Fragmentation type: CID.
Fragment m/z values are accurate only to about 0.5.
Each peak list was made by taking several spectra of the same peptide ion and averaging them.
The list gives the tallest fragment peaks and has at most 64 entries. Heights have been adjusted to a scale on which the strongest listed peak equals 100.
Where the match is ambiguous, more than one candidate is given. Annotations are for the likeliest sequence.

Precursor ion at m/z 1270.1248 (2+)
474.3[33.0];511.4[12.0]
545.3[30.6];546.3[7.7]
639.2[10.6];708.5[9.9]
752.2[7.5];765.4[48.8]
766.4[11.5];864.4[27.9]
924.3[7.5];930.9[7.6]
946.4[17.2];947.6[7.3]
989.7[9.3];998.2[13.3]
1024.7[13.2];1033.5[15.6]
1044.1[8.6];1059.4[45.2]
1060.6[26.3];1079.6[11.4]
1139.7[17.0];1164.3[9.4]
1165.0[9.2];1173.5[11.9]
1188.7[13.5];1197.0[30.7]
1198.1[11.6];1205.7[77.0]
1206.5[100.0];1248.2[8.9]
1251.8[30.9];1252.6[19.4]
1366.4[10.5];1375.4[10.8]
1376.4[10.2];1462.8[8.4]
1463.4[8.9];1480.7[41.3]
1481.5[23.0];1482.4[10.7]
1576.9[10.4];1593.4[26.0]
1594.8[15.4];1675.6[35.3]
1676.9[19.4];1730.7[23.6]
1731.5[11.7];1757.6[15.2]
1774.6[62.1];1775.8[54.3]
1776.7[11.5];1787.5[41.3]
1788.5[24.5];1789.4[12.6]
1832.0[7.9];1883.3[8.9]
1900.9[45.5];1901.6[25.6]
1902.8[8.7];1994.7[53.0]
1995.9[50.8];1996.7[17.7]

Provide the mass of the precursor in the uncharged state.
2538.235 Da, which is the difference m/z − 1.00728 multiplied by 2.

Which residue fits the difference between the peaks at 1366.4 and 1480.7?
Spacing 114.3 -> asparagine (N), residue mass 114.0.

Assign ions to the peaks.
474.3 -> y4; 545.3 -> y5 +A; 765.4 -> y7 +GY; 864.4 -> y8 +V; 1164.3 -> y11 +SNV; 1366.4 -> y13 +TT; 1480.7 -> y14 +N; 1730.7 -> y16 +HI; 1787.5 -> y17 +G; 1900.9 -> y18 +I; 1044.1 -> y20(2+) +AD; 1079.6 -> y21(2+) +A; 1206.5 -> y24(2+) +PGV; 639.2 -> b8; 752.2 -> b9 +I; 946.4 -> b11 +GH; 1059.4 -> b12 +I; 1173.5 -> b13 +N; 1375.4 -> b15 +TT; 1462.8 -> b16 +S; 1675.6 -> b18 +NV; 1774.6 -> b19 +V; 1832.0 -> b20 +G; 1994.7 -> b21 +Y; 1033.5 -> b22(2+) +A; 1139.7 -> b24(2+) +PD; 1197.0 -> b25(2+) or y24-H2O(2+); 546.3 -> y5 isotope; 766.4 -> y7 isotope; 947.6 -> b11 isotope; 1060.6 -> b12 isotope; 1376.4 -> b15 isotope; 1481.5 -> y14 isotope; 1731.5 -> y16 isotope; 1788.5 -> y17 isotope

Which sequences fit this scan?
GAPGVAADIGHINTTSNVVGYAPDDK - very high

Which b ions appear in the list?
b8, b9, b11, b12, b13, b15, b16, b18, b19, b20, b21, b22 and b24.

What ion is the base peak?
m/z 1206.5 represents y24(2+), namely the last 24 residues (PGVAADIGHINTTSNVVGYAPDDK), charge 2+.

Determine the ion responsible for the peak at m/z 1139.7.
The m/z 1139.7 peak is b24(2+), meaning the first 24 residues (GAPGVAADIGHINTTSNVVGYAPD), charge 2+.

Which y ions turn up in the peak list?
y4, y5, y7, y8, y11, y13, y14, y16, y17, y18, y20, y21 and y24.